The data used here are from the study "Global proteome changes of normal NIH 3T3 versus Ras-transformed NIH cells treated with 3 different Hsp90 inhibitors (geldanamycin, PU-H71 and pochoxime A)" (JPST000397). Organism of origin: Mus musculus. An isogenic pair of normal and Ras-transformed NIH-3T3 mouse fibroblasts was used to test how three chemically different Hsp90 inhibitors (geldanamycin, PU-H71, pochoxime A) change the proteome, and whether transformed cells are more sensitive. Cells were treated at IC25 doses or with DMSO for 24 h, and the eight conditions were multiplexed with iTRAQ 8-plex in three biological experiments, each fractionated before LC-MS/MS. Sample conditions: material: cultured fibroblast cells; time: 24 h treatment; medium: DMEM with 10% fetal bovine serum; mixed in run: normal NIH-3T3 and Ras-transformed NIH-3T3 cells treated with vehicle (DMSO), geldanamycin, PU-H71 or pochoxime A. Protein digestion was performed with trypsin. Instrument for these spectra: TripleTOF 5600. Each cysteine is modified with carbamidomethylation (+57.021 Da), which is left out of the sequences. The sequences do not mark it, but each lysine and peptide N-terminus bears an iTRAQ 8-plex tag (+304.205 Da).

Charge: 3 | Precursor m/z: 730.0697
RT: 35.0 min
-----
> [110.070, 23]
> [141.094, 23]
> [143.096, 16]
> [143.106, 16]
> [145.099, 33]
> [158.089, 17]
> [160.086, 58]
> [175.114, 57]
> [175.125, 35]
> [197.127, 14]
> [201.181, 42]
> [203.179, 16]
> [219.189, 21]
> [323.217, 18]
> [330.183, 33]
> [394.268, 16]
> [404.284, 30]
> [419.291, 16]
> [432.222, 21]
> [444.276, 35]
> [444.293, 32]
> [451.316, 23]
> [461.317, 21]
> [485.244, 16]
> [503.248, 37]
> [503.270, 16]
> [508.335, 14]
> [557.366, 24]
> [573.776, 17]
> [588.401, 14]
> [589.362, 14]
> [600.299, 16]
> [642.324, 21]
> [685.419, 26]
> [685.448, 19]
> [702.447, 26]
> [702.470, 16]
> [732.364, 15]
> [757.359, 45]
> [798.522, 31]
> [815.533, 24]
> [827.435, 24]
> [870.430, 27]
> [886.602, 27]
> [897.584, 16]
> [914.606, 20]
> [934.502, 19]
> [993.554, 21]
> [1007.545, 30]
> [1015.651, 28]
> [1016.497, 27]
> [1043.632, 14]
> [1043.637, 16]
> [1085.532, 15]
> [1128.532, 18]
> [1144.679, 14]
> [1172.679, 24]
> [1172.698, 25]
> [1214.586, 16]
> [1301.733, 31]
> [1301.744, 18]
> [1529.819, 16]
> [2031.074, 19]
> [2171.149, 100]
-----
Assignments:
ion	m/z
y3	432.222
y4	503.248
y5++	330.183
y8	1016.497
b1	461.317
b3	702.447
b4	815.533
b5	914.606
b6	1043.637
b7	1172.698
b8	1301.733
b10	1529.819
b14++	1007.545
y4-H2O	485.244
y5-NH3	642.324
y6-NH3	757.359
y7-NH3	870.430
y9-NH3	1128.532
b2-NH3	557.366
b3-NH3	685.419
b4-NH3	798.522
b5-NH3	897.584
b13-NH3++	934.502
a6	1015.651
ID: RIQLVEEELDRAQER (99%)
Mods: only the fixed ones | Elemental formula: C85[13C]7H158N29[15N]O31 | Error: -1.9 ppm | Bond coverage: 11 of 14 | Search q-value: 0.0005 | Measured neutral mass: 2187.187 Da | Order not fixed by the main ion series: I2-Q3, L9-D10, Q13-E14